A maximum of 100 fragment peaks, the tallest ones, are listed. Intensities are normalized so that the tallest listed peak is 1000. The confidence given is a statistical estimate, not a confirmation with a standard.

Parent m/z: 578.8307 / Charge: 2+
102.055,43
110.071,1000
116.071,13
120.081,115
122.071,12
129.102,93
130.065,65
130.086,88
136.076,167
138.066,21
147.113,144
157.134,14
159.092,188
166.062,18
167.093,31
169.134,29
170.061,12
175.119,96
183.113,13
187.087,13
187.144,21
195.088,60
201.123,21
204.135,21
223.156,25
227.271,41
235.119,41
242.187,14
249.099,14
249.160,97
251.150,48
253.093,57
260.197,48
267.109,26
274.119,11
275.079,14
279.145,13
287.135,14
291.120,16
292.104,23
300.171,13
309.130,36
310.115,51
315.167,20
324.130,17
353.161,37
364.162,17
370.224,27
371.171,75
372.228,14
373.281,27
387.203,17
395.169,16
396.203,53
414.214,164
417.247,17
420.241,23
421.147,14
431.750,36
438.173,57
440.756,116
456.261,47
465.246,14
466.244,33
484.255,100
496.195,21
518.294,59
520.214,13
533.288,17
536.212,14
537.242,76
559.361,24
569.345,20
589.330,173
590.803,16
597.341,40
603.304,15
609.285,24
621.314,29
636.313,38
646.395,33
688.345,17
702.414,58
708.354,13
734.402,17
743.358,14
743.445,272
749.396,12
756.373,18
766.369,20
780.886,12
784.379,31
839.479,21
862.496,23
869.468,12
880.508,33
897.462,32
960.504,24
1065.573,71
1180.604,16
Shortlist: {"YLHPSWLLK": "99%"}
Modifications: none
Elemental formula: C58H85N13O12
Mass error: +2.4 ppm
Backbone bonds with an ion: 7 of 8
Measured neutral mass: 1155.647 Da
Order not shown by the fragments: Y1-L2
Marked peaks:
  110.07 immonium H
  129.10 y1-18
  130.09 y1-17
  136.08 immonium Y
  147.11 y1
  159.09 immonium W
  223.16 internal-LH-28
  235.12 internal-HP
  242.19 y2-18
  249.16 a2
  251.15 internal-LH
  260.20 y2
  274.12 internal-SW
  300.17 internal-WL
  353.16 internal-PSW-18
  371.17 internal-PSW
  372.23 y6^2
  373.28 y3
  387.20 internal-SWL
  396.20 b3-18
  414.21 b3
  431.75 y7-18^2
  440.76 y7^2
  484.26 internal-PSWL
  559.36 y4
  597.34 internal-PSWLL
  646.40 y5
  743.45 y6
  766.37 b6-18
  784.38 b6
  862.50 y7-18
  869.47 a7
  880.51 y7
  897.46 b7

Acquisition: Digestion: trypsin. Fragmentation used: HCD.